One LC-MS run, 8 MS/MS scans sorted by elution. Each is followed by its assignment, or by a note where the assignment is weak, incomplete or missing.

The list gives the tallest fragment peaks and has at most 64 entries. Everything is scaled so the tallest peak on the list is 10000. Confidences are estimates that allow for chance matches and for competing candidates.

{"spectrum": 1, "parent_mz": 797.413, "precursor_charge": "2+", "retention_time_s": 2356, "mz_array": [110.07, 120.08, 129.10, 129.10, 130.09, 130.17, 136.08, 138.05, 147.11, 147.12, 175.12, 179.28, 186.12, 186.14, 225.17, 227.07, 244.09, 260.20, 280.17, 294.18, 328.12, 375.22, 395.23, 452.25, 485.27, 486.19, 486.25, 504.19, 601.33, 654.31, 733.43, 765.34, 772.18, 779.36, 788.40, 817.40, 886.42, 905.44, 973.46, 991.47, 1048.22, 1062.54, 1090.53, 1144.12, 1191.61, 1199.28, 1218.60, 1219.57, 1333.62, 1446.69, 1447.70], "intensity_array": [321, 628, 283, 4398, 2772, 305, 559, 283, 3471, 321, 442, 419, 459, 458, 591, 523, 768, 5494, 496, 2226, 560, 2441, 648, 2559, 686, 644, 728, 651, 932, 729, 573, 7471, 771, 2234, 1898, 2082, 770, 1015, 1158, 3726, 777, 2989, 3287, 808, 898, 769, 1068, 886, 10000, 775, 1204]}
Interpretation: RITTESESSVQDLK as its M+1 isotope
ID confidence: 99%
Calculated mass: 1591.8053 Da | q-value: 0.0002 | From protein: Major facilitator superfamily (MFS) profile domain-containing protein (MEDL_10382, A0A8S3QGH7) | Residues: 129-142
Ions assigned:
y1-H2O+ 129.10
y1-NH3+ 130.09
y1+ 147.11
internal QD 244.09
y2+ 260.20
y3+ 375.22
y4-H2O+ 485.27
y4-NH3+ 486.25
b5+ 601.33
precursor-NH3++ 788.40
b7+ 817.40
b8-H2O+ 886.42
b9-H2O+ 973.46
b9+ 991.47
a10+ 1062.54
b10+ 1090.53
b12+ 1333.62

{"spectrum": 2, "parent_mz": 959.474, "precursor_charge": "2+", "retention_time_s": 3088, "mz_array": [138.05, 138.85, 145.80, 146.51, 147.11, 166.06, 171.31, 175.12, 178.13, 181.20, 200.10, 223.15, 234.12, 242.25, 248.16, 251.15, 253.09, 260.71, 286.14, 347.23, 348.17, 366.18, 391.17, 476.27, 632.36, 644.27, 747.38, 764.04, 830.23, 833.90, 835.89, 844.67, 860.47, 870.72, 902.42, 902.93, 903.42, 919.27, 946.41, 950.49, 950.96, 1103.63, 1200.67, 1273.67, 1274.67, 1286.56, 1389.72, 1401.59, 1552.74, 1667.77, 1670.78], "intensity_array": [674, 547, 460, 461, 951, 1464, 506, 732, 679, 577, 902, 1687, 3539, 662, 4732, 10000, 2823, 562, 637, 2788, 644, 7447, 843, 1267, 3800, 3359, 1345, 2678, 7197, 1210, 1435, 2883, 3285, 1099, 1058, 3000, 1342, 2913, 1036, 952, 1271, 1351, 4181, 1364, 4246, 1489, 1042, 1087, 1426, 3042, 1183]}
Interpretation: LHDYDGN(deam)NKLDGVEVTK
ID confidence: 50%
Alternative assignments: LHDYDGNN(deam)KLDGVEVTK - 35%
From protein: MCFD2 (MEDL_61994, A0A8S3UVV8) | Residues: 166-182
Ions assigned for the leading candidate:
y1+ 147.11
a2+ 223.15
y2+ 248.16
b2+ 251.15
internal HD 253.09
internal LDG 286.14
y3+ 347.23
b3-H2O+ 348.17
b3+ 366.18
y4+ 476.27
y6+ 632.36
b5+ 644.27
y7+ 747.38
b15++ 835.89
y8+ 860.47
y16++ 902.93
precursor-NH3++ 950.96
y12+ 1274.67
b11+ 1286.56
y14+ 1552.74
y15+ 1667.77
b15+ 1670.78

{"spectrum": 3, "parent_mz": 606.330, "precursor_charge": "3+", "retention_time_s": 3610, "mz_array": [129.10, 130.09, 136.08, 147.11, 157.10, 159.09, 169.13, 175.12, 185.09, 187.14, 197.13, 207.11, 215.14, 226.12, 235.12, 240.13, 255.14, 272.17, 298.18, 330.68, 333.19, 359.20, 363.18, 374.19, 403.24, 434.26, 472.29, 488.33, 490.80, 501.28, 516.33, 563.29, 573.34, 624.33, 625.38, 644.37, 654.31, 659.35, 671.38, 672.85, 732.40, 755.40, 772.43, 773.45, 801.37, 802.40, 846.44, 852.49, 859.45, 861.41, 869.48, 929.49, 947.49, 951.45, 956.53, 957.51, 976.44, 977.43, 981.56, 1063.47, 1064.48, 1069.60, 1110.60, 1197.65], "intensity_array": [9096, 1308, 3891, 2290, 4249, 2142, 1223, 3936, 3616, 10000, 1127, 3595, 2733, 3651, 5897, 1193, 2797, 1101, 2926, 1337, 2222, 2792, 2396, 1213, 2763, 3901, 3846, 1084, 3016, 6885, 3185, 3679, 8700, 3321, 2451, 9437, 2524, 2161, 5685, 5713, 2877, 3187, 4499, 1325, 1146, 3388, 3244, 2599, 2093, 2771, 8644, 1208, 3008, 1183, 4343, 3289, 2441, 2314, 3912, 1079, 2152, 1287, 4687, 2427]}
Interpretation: SPLSPHQISPQATLSPR as its M+1 isotope
ID confidence: 99%
Calculated mass: 1814.9639 Da | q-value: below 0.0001 | From protein: SCRIB (MEDL_5101, A0A8S3Q6B9) | Residues: 909-925
Ions assigned:
a2+ 157.10
y1+ 175.12
b2+ 185.09
y2-NH3+ 255.14
y2+ 272.17
b3+ 298.18
y3+ 359.20
internal PHQ 363.18
b7++ 374.19
y4+ 472.29
internal PHQIS 563.29
y5+ 573.34
y6+ 644.37
y12-NH3++ 659.35
b13++ 672.85
y7-NH3+ 755.40
y7+ 772.43
y8+ 869.48
b9-H2O+ 929.49
b9+ 947.49
y10+ 1069.60
y11+ 1197.65

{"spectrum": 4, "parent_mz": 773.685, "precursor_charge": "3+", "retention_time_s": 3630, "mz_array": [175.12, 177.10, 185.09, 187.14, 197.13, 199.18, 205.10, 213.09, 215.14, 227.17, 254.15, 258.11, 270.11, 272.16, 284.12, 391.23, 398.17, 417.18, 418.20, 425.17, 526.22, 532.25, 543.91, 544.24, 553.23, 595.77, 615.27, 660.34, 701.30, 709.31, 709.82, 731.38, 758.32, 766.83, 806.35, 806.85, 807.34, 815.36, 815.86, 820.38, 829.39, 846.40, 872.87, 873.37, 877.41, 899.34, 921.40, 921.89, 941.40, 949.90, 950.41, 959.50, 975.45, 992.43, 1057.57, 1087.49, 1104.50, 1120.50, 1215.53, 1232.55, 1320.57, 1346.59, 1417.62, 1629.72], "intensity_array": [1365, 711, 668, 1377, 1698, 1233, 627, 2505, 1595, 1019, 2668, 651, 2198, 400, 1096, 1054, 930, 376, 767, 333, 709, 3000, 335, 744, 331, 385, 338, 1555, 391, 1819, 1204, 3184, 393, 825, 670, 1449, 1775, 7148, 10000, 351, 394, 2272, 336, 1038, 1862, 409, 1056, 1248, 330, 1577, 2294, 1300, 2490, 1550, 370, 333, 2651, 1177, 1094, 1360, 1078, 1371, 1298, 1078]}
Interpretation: LTGFGPDPDANQEEDAKNNER as its M+2 isotope
ID confidence: 99%
Calculated mass: 2316.0254 Da | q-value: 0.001 | From protein: Receptor protein-tyrosine kinase (MEDL_34461, A0A8S3SJU0) | Residues: 1101-1121
Ions assigned:
y1+ 175.12
internal GF-CO 177.10
internal PD-CO 185.09
a2+ 187.14
b2-H2O+ 197.13
internal GF 205.10
internal PD 213.09
b2+ 215.14
b3-H2O+ 254.15
internal QE 258.11
internal GPD 270.11
b3+ 272.16
internal PDA 284.12
internal PDAN 398.17
internal FGPD 417.18
y3+ 418.20
internal PDPD 425.17
internal PDANQ 526.22
y4+ 532.25
y9-NH3++ 544.24
y5+ 660.34
y12++ 709.31
y6+ 731.38
y13-NH3++ 758.32
y13++ 766.83
y14-H2O++ 806.35
y14-NH3++ 806.85
y14-NH3++ iso1 807.34
y14++ 815.36
y14++ iso1 815.86
y7-NH3+ 829.39
y7+ 846.40
y15++ 872.87
y15++ iso1 873.37
y16++ 921.40
y17++ 949.90
b18++ 950.41
y8+ 975.45
y9+ 1104.50
y10-NH3+ 1215.53
y10+ 1232.55
y11+ 1346.59
y12+ 1417.62
y14+ 1629.72

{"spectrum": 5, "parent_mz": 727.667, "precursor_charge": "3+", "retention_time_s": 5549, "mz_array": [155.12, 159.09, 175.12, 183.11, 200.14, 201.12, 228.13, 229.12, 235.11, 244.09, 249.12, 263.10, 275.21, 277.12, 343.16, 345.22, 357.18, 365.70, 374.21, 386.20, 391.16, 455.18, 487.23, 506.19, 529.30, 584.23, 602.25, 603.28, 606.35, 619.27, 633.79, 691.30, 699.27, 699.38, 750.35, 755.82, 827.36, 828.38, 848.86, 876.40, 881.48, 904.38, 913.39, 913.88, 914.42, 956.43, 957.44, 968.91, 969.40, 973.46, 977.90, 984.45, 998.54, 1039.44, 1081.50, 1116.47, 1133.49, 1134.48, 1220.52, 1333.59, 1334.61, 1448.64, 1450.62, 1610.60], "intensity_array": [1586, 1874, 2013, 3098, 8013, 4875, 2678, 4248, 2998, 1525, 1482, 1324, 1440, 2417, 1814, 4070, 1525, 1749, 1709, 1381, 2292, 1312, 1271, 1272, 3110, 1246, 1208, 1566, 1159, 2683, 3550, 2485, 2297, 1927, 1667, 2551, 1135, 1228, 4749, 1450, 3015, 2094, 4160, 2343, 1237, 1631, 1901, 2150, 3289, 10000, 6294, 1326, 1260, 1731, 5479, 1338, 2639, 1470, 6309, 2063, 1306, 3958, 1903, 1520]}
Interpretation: IDFENIDISC(cam)PNNEEDKK as its M+1 isotope
ID confidence: 99%
Calculated mass: 2178.9739 Da | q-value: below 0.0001 | From protein: SH3 domain-binding glutamic acid-rich protein (MEDL_37818, A0A8S3SSU4) | Residues: 32-49
Ions assigned:
a2+ 201.12
b2+ 229.12
y2+ 275.21
internal NID 343.16
internal ENI 357.18
internal FEN 391.16
y8++ 487.23
internal DFEN 506.19
internal PNNEE 584.23
b5-NH3+ 602.25
b5+ 619.27
y7+ 876.40
y8-NH3+ 956.43
y8-NH3+ iso1 957.44
y8+ 973.46
y9-NH3+ 1116.47
y9+ 1133.49
y10+ 1220.52
y11+ 1333.59
y12+ 1448.64

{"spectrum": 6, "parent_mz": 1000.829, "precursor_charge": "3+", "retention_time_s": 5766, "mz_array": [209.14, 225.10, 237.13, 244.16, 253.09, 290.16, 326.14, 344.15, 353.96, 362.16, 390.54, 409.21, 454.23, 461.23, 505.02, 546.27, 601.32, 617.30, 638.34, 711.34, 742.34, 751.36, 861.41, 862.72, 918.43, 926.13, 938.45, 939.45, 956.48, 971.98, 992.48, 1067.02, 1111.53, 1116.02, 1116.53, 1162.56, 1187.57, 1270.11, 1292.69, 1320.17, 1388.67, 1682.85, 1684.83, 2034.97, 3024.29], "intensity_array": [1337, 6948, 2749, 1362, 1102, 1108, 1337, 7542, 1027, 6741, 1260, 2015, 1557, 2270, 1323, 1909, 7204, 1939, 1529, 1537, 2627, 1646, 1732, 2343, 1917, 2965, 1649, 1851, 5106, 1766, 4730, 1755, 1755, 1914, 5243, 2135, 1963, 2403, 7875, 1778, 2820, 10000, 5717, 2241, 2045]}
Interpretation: SHHVAFSAELTHPIENLGAEEIAHFDK as its M+1 isotope
ID confidence: 90%
Calculated mass: 2998.4573 Da | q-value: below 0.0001
Ions assigned:
b2+ 225.10
b3-H2O+ 344.15
b3+ 362.16
y3+ 409.21
internal PIEN 454.23
b4+ 461.23
y4+ 546.27
y5+ 617.30
y10+ 1116.53
b11-H2O+ 1162.56
y23++ 1270.11
y15+ 1682.85

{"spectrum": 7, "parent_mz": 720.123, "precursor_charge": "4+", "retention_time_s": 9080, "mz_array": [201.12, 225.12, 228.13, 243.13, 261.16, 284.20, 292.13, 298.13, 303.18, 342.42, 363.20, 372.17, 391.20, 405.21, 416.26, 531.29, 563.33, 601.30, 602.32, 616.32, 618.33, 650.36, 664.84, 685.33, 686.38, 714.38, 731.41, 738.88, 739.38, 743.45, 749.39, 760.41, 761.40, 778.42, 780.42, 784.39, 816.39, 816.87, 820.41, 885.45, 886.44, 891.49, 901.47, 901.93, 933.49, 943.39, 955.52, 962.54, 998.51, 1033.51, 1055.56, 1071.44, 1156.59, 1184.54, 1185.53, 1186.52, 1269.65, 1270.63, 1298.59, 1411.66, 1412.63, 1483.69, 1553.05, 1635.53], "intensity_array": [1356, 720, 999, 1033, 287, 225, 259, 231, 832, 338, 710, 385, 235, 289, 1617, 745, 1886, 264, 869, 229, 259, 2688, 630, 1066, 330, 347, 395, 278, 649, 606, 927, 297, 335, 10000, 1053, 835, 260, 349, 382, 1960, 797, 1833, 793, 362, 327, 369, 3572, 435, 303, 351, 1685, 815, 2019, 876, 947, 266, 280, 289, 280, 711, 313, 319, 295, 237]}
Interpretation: VAGYLNLAADAAHNFTDGLAIGASFLAGR as its M+1 isotope
ID confidence: 85%
Calculated mass: 2875.4617 Da | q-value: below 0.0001
Ions assigned:
b3+ 228.13
internal FL 261.16
internal AGY 292.13
y3+ 303.18
a4+ 363.20
b4+ 391.20
internal AGYL 405.21
y4+ 416.26
y5+ 563.33
b6-NH3+ 601.30
b6+ 618.33
y6+ 650.36
b7-NH3+ 714.38
b7+ 731.41
y8+ 778.42
y9+ 891.49
y10+ 962.54

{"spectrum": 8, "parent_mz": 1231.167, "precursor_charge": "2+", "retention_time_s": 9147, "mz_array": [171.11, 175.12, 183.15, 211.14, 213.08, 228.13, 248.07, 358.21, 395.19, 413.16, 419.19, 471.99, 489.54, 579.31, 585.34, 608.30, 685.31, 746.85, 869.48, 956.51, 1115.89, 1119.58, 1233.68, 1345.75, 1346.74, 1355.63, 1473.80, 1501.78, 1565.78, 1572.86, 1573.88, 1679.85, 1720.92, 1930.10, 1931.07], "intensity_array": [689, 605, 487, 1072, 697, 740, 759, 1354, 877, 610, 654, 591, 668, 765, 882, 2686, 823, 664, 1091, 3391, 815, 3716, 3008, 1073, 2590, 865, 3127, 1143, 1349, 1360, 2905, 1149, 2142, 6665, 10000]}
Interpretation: GLSC(cam)IPLFVQLLYSPIENIQR as its M+1 isotope
ID confidence: 80%
Alternative assignments: GLSC(cam)IPLFVQ(deam)LLYSPIENIQR - 5%
From protein: CTNNB1 (MEDL_30816, A0A8S3S9Q1) | Residues: 475-495
Ions assigned for the leading candidate:
b2+ 171.11
y1+ 175.12
internal PLF 358.21
internal PLFVQ 585.34
y7+ 869.48
y8+ 956.51
y9+ 1119.58
y11+ 1345.75
y11+ iso1 1346.74
y12+ 1473.80
y13+ 1572.86
y13+ iso1 1573.88
y16+ 1930.10

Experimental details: In terms of species, the sample is from Mytilus edulis. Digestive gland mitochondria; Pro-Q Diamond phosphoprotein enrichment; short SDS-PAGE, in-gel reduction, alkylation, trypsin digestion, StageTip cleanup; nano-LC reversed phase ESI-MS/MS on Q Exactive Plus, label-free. Recorded for this sample: material: digestive gland mitochondria; extract: phosphoprotein enrichment; treatment: hypoxia-reoxygenation (10 min anoxia, 15 min reoxygenation). Enzymatic digestion was performed using trypsin.